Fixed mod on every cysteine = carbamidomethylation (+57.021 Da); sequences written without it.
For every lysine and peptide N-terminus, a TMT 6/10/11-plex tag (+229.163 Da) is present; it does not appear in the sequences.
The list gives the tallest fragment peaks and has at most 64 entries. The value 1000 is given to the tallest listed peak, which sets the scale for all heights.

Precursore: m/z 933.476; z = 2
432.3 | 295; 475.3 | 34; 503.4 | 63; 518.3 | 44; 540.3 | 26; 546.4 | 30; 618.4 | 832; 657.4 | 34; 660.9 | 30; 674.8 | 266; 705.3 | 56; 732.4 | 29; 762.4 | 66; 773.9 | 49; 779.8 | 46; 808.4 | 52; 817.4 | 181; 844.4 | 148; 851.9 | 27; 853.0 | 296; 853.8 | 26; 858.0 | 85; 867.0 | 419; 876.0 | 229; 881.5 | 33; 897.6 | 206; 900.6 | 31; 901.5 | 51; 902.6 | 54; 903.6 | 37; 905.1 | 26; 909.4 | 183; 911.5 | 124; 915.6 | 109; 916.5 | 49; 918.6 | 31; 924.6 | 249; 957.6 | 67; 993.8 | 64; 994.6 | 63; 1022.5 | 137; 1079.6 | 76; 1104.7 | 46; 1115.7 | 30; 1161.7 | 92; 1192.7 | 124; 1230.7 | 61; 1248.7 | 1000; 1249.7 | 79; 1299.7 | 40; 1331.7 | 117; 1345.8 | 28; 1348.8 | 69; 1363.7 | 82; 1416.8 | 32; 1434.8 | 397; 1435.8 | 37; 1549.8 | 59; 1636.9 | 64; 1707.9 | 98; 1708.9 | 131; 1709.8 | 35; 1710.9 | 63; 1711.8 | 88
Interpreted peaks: 518.3 y5, 844.4 y8 +GLR, 957.6 y9 +L, 1104.7 y10 +F, 1161.7 y11 +G, 1248.7 y12 +S, 1363.7 y13 +D, 1434.8 y14 +A, 1549.8 y15 +D, 432.3 b2 +SD, 503.4 b3 +A, 618.4 b4 +D, 705.3 b5 +S, 762.4 b6 +G, 909.4 b7 +F, 1022.5 b8 +L, 1079.6 b9 +G, 1192.7 b10 +L, 1348.8 b11 +R, 674.8 b11 2+, 817.4 b14 2+ +PTS, 867.0 b15 2+ +V, 657.4 y6-NH3, 1230.7 y12-H2O, 1345.8 y13-H2O, 1416.8 y14-H2O, 1331.7 b11-NH3, 858.0 b15-H2O 2+, 475.3 a3, 881.5 a7, 924.6 precursor-H2O 2+, 1249.7 y12 M+1, 1435.8 y14 M+1
Interpretation: SDADSGFLGLRPTSVD
Match confidence: very high, 99%
Molecular formula: C77[13C]4H129N20[15N]O29; Calculated mass: 1864.9370 Da; Bonds covered: 13 of 15; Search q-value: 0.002; From protein: Ribosome biogenesis protein NOP53 (NOP53, Q9NZM5); Position in protein: 16-31; Protein's organism: Homo sapiens; Stretches of unproven order: P12-S14

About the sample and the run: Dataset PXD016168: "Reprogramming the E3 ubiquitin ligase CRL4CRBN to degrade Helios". Sample: Homo sapiens. The sample: run type: fraction series; strain: Jurkat; material: cells; health: T-cell acute lymphoblastic leukemia cell line; time: 4 hours; tmt channels: vehicle (DMSO) x3, ALV1 1 µM, ALV2 1 µM; fraction: 10. The protease here was trypsin. Fragmentation was carried out by CID, with Orbitrap Fusion Lumos as the instrument. Expect fragment mass errors of up to 0.5 m/z.